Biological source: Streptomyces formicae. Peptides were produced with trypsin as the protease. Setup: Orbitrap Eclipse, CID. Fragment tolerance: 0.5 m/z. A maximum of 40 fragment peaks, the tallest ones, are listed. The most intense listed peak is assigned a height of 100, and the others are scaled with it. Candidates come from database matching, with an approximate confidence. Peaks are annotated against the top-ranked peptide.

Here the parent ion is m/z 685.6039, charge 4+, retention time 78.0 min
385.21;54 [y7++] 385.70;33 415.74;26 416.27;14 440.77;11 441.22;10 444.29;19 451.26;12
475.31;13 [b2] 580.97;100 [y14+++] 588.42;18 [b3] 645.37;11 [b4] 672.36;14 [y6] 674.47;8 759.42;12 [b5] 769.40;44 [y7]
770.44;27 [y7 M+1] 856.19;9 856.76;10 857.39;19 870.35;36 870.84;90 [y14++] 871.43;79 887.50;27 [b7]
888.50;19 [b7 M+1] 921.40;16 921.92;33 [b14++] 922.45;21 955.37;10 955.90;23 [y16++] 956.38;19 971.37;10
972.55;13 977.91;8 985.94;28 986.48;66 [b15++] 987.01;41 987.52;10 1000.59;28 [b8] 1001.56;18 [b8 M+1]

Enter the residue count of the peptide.
The peptide has 22 residues.

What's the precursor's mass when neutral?
First m/z − 1.00728, then × 4: 2738.386 Da.

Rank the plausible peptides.
[+304.2071]-GLLGNAGIPHEWYEEPGGHFVR
P(correct): 99%

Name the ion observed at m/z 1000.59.
The peak at m/z 1000.59 is assigned to b8, which represents the first 8 residues (GLLGNAGI), charge 1+.

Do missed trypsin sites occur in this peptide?
Count: 0.

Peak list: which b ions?
b2, b3, b4, b5, b7, b8, b14 and b15.